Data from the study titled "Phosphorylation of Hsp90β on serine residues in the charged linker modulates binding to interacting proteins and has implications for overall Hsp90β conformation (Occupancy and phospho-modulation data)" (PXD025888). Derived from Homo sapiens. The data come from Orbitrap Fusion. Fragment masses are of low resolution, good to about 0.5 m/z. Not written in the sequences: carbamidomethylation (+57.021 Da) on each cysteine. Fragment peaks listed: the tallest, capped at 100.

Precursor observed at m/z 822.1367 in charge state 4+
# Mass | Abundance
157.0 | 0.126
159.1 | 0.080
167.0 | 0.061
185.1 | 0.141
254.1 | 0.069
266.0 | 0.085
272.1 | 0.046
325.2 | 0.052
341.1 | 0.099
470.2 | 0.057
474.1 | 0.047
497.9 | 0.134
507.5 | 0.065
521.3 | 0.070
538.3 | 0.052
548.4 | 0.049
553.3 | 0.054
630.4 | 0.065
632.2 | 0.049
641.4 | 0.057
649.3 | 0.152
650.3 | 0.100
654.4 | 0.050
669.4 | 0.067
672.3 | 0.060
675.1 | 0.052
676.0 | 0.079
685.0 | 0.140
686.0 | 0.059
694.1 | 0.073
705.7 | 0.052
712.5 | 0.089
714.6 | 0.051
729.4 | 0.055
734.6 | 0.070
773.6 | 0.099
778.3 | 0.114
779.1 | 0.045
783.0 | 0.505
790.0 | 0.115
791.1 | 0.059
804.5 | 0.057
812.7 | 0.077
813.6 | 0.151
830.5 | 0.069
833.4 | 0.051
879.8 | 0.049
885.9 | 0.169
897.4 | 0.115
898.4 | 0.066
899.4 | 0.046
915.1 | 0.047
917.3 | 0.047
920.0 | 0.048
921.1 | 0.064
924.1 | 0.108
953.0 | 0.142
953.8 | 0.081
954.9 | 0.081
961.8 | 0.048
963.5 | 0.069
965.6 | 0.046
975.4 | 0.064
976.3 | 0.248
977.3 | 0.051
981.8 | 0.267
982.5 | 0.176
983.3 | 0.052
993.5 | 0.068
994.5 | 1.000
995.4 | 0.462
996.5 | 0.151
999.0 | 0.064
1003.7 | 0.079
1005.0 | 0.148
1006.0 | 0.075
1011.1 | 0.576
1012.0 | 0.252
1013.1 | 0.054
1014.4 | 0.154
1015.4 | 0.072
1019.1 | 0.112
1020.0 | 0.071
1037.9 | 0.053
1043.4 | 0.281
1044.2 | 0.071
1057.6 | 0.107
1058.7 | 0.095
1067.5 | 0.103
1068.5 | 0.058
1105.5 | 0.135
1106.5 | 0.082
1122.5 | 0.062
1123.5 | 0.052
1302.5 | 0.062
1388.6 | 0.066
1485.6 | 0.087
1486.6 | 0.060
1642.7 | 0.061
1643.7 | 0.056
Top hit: SAPSSSDSATR[Label:13C(6)15N(4)]DPSTSVPASGAHQPPQTTEGEK[Label:13C(6)15N(2)]
Match probability: 0.99
Mods: a heavy SILAC label on R11 and a heavy SILAC label on K33
Molecular formula: C120[13C]12H211N35[15N]6O56
Theoretical neutral mass: 3284.5148 Da
Precursor mass error: +0.9 ppm
Share of listed intensity explained: 45%
Bonds covered: 16 of 32
From protein: Serine/threonine-protein phosphatase 6 regulatory subunit 1 (PPP6R1, Q9UPN7)
Position in protein: 813-845
Taxon: Homo sapiens
Measured neutral mass: 3284.518 Da
Stretches of unproven order: S1-A2, S8-S14, S16-V17, P18-A22, P26-Q27, G31-K33
Ion assignments:
ion	m/z
b2	159.1
y2-H2O	266.0
b4-H2O	325.2
y3	341.1
y4	470.2
y9++	497.9
y5-H2O	553.3
y11++	630.4
b7	632.2
y6-H2O	654.4
y6	672.3
b17-H2O++ or y16-NH3++	813.6
y8	897.4
y8 M+1	898.4
y18++	915.1
y27+++	924.1
y28+++	953.0
y19++	965.6
y29+++	981.8
y9	994.5
y9 M+1	995.4
b22-H2O++ or y30-H2O+++	1005.0
y30+++	1011.1
b22++	1014.4
y31+++	1043.4
y21++ or b11	1057.6
y10-NH3	1105.5
y10-NH3 M+1	1106.5
y10	1122.5
y10 M+1	1123.5
y16	1642.7